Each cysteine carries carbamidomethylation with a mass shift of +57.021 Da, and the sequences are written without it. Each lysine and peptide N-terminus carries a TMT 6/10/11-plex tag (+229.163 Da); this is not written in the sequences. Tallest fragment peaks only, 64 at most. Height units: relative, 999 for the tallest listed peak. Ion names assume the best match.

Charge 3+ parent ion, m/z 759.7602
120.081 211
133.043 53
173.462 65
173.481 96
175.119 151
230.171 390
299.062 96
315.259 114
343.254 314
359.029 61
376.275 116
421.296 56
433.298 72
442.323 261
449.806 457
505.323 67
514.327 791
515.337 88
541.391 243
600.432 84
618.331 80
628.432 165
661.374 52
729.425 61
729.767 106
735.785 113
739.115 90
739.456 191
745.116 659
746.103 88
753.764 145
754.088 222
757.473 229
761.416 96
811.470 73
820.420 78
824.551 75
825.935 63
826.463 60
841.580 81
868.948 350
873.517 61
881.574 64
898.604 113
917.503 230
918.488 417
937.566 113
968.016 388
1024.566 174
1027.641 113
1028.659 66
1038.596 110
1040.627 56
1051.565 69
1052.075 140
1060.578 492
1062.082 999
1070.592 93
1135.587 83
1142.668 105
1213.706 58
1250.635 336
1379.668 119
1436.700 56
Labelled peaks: 175.119 y1 +R | 841.580 y5 | 421.296 y5(2+) | 898.604 y6 +G | 449.806 y6(2+) | 1027.641 y7 +E | 514.327 y7(2+) | 1142.668 y8 +D | 1213.706 y9 +A | 868.948 y13(2+) | 918.488 y14(2+) +V | 968.016 y15(2+) +V | 343.254 b1 +L | 442.323 b2 +V | 541.391 b3 +V | 628.432 b4 +S | 757.473 b5 +E | 917.503 b6 +C | 1135.587 b8 +FA | 1250.635 b9 +D | 1379.668 b10 +E | 1436.700 b11 +G | 1052.075 b15(2+) | 824.551 y5-17 | 881.574 y6-17 | 505.323 y7-18(2+) | 739.456 b5-18 | 315.259 a1 | 600.432 a4 | 753.764 p-18(3+) | 754.088 p-17(3+) | 120.081 immonium F | 133.043 immonium C(cam) | 230.171 tag ion
Leading candidate: LVVSECFADEGPVLKR
Match probability: 0.99
Runners-up: none close
Error: -0.7 ppm; Intensity explained: 61%; Cleavages seen: 12 of 15; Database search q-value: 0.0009; Protein match: Large ribosomal subunit protein uL22c (ERY2, Q84U21); Neutral mass: 2276.259 Da

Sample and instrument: The biological material was derived from Chlamydomonas reinhardtii. Recorded for this sample: material: extracellular vesicles from culture medium. Proteolytic enzyme: trypsin. Spectra were acquired by HCD fragmentation; the instrument was Orbitrap Fusion.